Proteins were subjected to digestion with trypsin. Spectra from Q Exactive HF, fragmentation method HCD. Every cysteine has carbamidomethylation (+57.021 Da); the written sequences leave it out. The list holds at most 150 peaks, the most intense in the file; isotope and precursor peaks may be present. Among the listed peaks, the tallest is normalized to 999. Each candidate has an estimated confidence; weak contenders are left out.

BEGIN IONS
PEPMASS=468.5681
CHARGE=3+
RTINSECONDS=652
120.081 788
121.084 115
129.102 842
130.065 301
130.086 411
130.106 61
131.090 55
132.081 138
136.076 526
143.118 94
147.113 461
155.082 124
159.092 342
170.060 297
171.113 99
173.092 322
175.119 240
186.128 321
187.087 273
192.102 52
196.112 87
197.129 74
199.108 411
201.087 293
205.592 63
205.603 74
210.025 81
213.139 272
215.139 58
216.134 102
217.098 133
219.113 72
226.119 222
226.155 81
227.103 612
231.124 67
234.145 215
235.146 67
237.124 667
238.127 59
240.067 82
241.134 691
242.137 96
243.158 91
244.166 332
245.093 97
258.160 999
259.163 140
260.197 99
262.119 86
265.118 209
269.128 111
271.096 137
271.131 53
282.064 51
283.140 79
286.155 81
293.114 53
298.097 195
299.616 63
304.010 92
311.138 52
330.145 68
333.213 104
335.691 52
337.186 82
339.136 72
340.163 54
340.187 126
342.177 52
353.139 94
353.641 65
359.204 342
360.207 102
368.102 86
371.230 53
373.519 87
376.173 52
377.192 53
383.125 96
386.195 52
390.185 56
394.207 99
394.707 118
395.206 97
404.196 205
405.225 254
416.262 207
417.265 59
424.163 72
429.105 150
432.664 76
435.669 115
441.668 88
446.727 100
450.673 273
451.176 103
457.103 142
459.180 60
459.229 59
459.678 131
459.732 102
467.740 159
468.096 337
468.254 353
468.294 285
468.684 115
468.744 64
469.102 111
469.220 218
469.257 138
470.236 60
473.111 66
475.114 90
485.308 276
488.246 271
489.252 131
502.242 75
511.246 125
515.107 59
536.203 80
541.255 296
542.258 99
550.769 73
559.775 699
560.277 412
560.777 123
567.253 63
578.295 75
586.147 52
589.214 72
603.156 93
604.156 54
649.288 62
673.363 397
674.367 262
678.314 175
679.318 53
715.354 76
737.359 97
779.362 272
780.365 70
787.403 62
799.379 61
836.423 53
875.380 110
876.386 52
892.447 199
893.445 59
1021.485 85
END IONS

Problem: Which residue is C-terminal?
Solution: It is lysine (K).

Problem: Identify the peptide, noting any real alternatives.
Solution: WVPEITHHCPK
Est. probability: 0.99

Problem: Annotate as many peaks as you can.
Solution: y1 +K 147.113, y2 +P 244.166, y3 +C 404.196, y4 +H 541.255, y4(2+) 271.131, y5 +H 678.314, y6 +T 779.362, y6(2+) 390.185, y7 +I 892.447, y7(2+) 446.727, y8 +E 1021.485, y8(2+) 511.246, y9(2+) +P 559.775, y9(3+) 373.519, b2 +WV 286.155, y1-18 129.102, y1-17 130.086, y2-18 226.155, y8-18(2+) 502.242, y9-18(2+) 550.769, a2 258.160, internal PEI 340.187, internal THH 376.173, internal THHC 536.203, internal PEITH 578.295, internal PEITHH 715.354, W immonium 159.092, y1-18 13C 130.106, y1-17 13C 131.090, a2 13C 259.163, y4 13C 542.258, y9(2+) 13C 560.277, y9(2+) 13C2 560.777, y5 13C 679.318, y6 13C 780.365, y7 13C 893.445